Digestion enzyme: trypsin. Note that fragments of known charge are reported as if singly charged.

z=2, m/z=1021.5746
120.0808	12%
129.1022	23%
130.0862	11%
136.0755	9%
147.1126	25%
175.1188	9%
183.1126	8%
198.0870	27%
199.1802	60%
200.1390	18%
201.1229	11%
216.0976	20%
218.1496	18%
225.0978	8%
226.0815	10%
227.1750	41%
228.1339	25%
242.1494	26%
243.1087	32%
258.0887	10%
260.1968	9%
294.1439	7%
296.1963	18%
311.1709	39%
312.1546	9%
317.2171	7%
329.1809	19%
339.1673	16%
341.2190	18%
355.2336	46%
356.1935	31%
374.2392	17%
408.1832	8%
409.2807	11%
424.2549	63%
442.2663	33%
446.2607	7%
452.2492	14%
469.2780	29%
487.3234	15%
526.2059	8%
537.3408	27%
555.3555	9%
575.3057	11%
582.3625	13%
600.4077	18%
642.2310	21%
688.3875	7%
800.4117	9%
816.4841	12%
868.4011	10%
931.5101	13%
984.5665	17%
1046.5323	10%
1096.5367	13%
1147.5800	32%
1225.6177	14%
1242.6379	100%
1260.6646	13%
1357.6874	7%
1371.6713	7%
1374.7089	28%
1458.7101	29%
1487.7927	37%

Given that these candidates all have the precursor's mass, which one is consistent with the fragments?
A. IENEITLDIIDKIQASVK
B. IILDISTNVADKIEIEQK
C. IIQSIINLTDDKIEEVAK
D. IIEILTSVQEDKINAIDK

C (IIQSIINLTDDKIEEVAK). Number of matched b and y ions: 1 for A, 2 for B, 17 for C and 3 for D.

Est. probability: 0.99
Matched peaks:
147.1126 → y(1)+
218.1496 → y(2)+
317.2171 → y(3)+
446.2607 → y(4)+
575.3057 → y(5)+
688.3875 → y(6)+
816.4841 → y(7)+
931.5101 → y(8)+
1046.5323 → y(9)+
1147.5800 → y(10)+
1260.6646 → y(11)+
1374.7089 → y(12)+
1487.7927 → y(13)+
227.1750 → b(2)+
355.2336 → b(3)+
442.2663 → b(4)+
555.3555 → b(5)+
129.1022 → y(1)-H2O+
130.0862 → y(1)-NH3+
200.1390 → y(2)-H2O+
201.1229 → y(2)-NH3+
1357.6874 → y(12)-NH3+
424.2549 → b(4)-H2O+
537.3408 → b(5)-H2O+
199.1802 → a(2)+
198.0870 → QS-H2O internal
216.0976 → QS internal
228.1339 → IN internal
242.1494 → IQ internal
311.1709 → IQS-H2O internal
329.1809 → IQS internal
341.2190 → IIN internal